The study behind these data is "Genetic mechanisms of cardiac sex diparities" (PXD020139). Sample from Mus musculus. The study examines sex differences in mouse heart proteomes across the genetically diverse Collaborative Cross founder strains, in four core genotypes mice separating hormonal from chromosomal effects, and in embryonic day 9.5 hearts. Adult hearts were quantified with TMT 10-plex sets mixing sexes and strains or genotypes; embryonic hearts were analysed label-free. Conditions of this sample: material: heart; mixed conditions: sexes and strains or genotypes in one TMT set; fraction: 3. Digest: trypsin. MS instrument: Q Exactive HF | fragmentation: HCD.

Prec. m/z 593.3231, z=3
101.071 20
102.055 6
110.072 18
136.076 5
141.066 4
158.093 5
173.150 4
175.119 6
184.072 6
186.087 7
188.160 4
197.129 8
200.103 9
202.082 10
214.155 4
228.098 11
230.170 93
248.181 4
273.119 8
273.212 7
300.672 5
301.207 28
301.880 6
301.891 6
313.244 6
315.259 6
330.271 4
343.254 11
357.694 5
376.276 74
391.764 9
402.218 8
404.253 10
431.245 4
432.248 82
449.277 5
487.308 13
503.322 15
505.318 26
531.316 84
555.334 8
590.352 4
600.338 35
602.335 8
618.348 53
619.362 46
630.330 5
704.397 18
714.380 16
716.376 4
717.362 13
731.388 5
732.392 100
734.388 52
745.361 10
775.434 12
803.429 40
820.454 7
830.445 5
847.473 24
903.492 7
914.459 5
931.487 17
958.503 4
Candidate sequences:
1) [TMT6plex]-AMVSNAQLDNEK[TMT6plex]: 99%
Modified residues: a TMT 6/10/11-plex tag on the N-terminus and a TMT 6/10/11-plex tag on K12; Elemental formula: C69[13C]8H130N18[15N]2O25S; Bonds covered: 11 of 11; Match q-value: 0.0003; Precursor neutral mass: 1776.947 Da; Order taken from the database: none
Fragment matches:
101.071 20 Imm-Q
102.055 6 Imm-E
110.072 18 ?
136.076 5 ?
141.066 4 ?
158.093 5 internal NA-CO
173.150 4 ?
175.119 6 ?
184.072 6 internal SN-H2O
186.087 7 internal NA
188.160 4 ?
197.129 8 ?
200.103 9 internal AQ
202.082 10 internal SN
214.155 4 ?
228.098 11 ?
230.170 93 tag ion
248.181 4 ?
273.119 8 internal SNA
273.212 7 a1+
300.672 5 ?
301.207 28 b1+
301.880 6 ?
301.891 6 ?
313.244 6 ?
315.259 6 ?
330.271 4 ?
343.254 11 ?
357.694 5 ?
376.276 74 y1+
391.764 9 ?
402.218 8 ?
404.253 10 a2+
431.245 4 ?
432.248 82 b2+
449.277 5 ?
487.308 13 y2-H2O+
503.322 15 a3+
505.318 26 y2+
531.316 84 b3+
555.334 8 ?
590.352 4 a4+
600.338 35 b4-H2O+
602.335 8 y3-NH3+
618.348 53 b4+
619.362 46 y3+
630.330 5 ?
704.397 18 a5+
714.380 16 b5-H2O+
716.376 4 y4-H2O+
717.362 13 y4-NH3+
731.388 5 ?
732.392 100 b5+
734.388 52 y4+
745.361 10 ?
775.434 12 a6+
803.429 40 b6+
820.454 7 ?
830.445 5 y5-NH3+
847.473 24 y5+
903.492 7 a7+
914.459 5 b7-NH3+
931.487 17 b7+
958.503 4 y6-NH3+